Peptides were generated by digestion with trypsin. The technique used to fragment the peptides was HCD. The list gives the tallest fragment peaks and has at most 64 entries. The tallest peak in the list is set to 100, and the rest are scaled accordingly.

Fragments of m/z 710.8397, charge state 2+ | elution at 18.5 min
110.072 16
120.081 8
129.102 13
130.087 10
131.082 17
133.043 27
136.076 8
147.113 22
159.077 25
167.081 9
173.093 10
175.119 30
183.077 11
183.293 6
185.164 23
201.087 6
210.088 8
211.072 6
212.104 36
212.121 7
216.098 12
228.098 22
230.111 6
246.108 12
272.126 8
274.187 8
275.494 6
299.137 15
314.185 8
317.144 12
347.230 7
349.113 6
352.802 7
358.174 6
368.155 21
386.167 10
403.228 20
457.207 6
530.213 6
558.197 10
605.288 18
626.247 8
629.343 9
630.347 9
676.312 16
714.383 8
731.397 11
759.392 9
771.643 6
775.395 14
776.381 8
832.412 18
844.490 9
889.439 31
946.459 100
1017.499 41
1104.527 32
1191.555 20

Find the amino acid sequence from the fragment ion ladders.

Precursor at m/z 710.8397 and 2+, hence neutral mass 1419.665 Da.

y series (read from the C-terminus; start 19.018, water plus a proton):
y1 175.119: +156.101 = R
y2 274.187: +99.068 = V
y3 403.228: +129.041 = E
y5 605.288: +202.060 = a gap, perhaps A + M, or D + S
y7 775.395: +170.107 = a gap, perhaps A + V, or G + L/I
y8 832.412: +57.017 = G
y9 889.439: +57.027 = G
y10 946.459: +57.020 = G
y11 1017.499: +71.040 = A
y12 1104.527: +87.028 = S
y13 1191.555: +87.028 = S
Delta (MH+ - last y): 229.12 = a gap, perhaps Q + T

b ladder as read from the N-terminus, with a proton (1.007) as the base:
b2 159.077: +158.070 = a gap, perhaps A + S, or G + T
b3 230.111: +71.034 = A
b4 317.144: +87.033 = S

Sequence with mass gaps: (158.070 Da)ASSAGGG(170.107 Da)(202.060 Da)EVR.

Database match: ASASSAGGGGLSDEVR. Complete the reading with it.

158.070: AS, 158.069 by calculation
170.107: GL, 170.106 by calculation
202.060: SD, 202.059 by calculation
Calculated mass 1419.659 Da; observed 1419.665 Da.

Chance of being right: 99%
Peak labels: 131.08 is a2 | 159.08 is b2 | 175.12 is y1 | 212.10 is b3-18 | 216.10 is SAG internal | 228.10 is SAS-18 internal | 230.11 is b3 | 246.11 is SAS internal | 274.19 is y2 | 299.14 is b4-18 | 317.14 is b4 | 386.17 is b5-18 | 403.23 is y3 | 457.21 is b6-18 | 605.29 is y5 | 775.40 is y7 | 832.41 is y8 | 889.44 is y9 | 946.46 is y10 | 1017.50 is y11 | 1104.53 is y12 | 1191.56 is y13